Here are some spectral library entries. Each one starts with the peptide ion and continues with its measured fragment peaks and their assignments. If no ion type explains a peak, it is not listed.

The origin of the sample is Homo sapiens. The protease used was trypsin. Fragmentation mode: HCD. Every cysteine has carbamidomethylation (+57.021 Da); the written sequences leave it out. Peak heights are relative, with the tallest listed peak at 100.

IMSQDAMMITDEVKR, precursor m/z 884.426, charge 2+
101.07 / 21 <imm. Q>
104.05 / 15 <imm. M>
175.12 / 97 <y1>
216.10 / 18 <int. SQ>
217.14 / 96 <a2>
245.13 / 40 <b2>
303.21 / 13 <y2>
331.13 / 37 <int. SQD>
531.32 / 21 <y4>
747.40 / 92 <y6>
753.35 / 12 <y13-H2O++>
762.36 / 41 <y13++>
860.48 / 58 <y7>
875.91 / 13 <prec-NH3++>
991.52 / 100 <y8>
1122.57 / 69 <y9>
1193.59 / 57 <y10>
1308.62 / 55 <y11>
1523.70 / 46 <y13>
How sure: 99%

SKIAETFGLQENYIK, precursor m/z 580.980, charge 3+
101.07 / 16 <imm. Q>
102.06 / 9 <imm. E>
120.08 / 100 <imm. F>
129.10 / 35 <y1-H2O>
130.09 / 14 <y1-NH3>
136.08 / 19 <imm. Y>
143.12 / 18 <int. GL-CO>
147.11 / 22 <y1>
157.13 / 11 <int. IA-CO>
171.11 / 4 <int. GL>
185.13 / 13 <int. IA>
216.13 / 11 <b2>
242.15 / 4 <int. LQ>
244.09 / 7 <int. EN>
260.20 / 12 <y2>
329.22 / 6 <b3>
388.70 / 10 <y6-H2O++>
400.25 / 4 <b4>
407.16 / 7 <int. ENY>
423.26 / 8 <y3>
474.25 / 9 <y8-NH3++>
529.29 / 11 <b5>
535.22 / 4 <int. QENY>
537.30 / 15 <y4>
612.34 / 13 <b6-H2O>
630.35 / 19 <b6>
666.35 / 42 <y5>
776.40 / 8 <y6-H2O>
777.38 / 33 <y6-NH3>
794.40 / 55 <y6>
816.43 / 11 <b8-H2O>
834.44 / 38 <b8>
907.49 / 7 <y7>
964.51 / 32 <y8>
How sure: 99%

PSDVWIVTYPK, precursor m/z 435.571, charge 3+
129.10 / 11 <y1-H2O>
130.09 / 6 <y1-NH3>
136.08 / 14 <imm. Y>
147.11 / 17 <y1>
157.10 / 2 <a2>
159.09 / 31 <imm. W>
183.11 / 1 <int. VT-H2O>
185.09 / 4 <b2>
185.17 / 5 <int. IV-CO>
201.12 / 2 <int. VT>
213.16 / 1 <int. IV>
226.16 / 18 <y2-H2O>
233.13 / 1 <int. YP-CO>
244.17 / 100 <y2>
261.13 / 2 <int. YP>
282.11 / 13 <b3-H2O>
286.16 / 5 <int. VW>
300.12 / 53 <b3>
371.20 / 31 <a4>
399.19 / 41 <b4>
399.24 / 2 <int. VWI>
407.23 / 17 <y3>
508.28 / 30 <y4>
514.27 / 1 <int. DVWI>
557.28 / 19 <a5>
567.26 / 2 <b5-H2O>
585.27 / 30 <b5>
589.33 / 3 <y5-H2O>
607.35 / 43 <y5>
670.36 / 2 <a6>
698.35 / 7 <b6>
720.43 / 9 <y6>
How sure: 99%

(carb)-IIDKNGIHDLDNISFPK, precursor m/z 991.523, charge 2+
147.11 / 19 <y1>
157.10 / 18 <b1>
226.15 / 21 <y2-H2O>
228.13 / 3 <int. NI>
244.13 / 12 <int. DK>
244.17 / 100 <y2>
245.13 / 3 <int. FP>
270.18 / 6 <b2>
391.23 / 14 <y3>
413.25 / 2 <int. KNGI>
478.26 / 16 <y4>
481.21 / 2 <int. HDLD>
610.31 / 3 <b5-NH3>
705.39 / 7 <y6>
799.41 / 2 <y14++>
820.43 / 2 <y7>
861.42 / 2 <b15-NH3++>
933.50 / 6 <y8>
1048.53 / 9 <y9>
1185.58 / 16 <y10>
1355.68 / 6 <y12>
1356.69 / 8 <y12 isotope>
1469.72 / 6 <y13>
1470.72 / 7 <y13 isotope>
How sure: 99%

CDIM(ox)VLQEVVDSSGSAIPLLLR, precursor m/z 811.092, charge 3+
175.12 / 30 <y1>
183.15 / 11 <int. IP-CO>
201.12 / 14 <int. DI-CO>
211.14 / 14 <int. IP>
229.12 / 11 <int. DI>
276.06 / 16 <b2>
324.23 / 13 <int. IPL>
360.19 / 13 <int. IM(ox)V>
389.15 / 19 <b3>
536.18 / 16 <b4>
611.42 / 100 <y5>
635.25 / 41 <b5>
724.50 / 39 <y6>
748.34 / 29 <b6>
795.55 / 11 <y7>
939.60 / 51 <y9>
1005.43 / 32 <b8>
1026.62 / 14 <y10>
1113.65 / 29 <y11>
1228.68 / 37 <y12>
How sure: 99%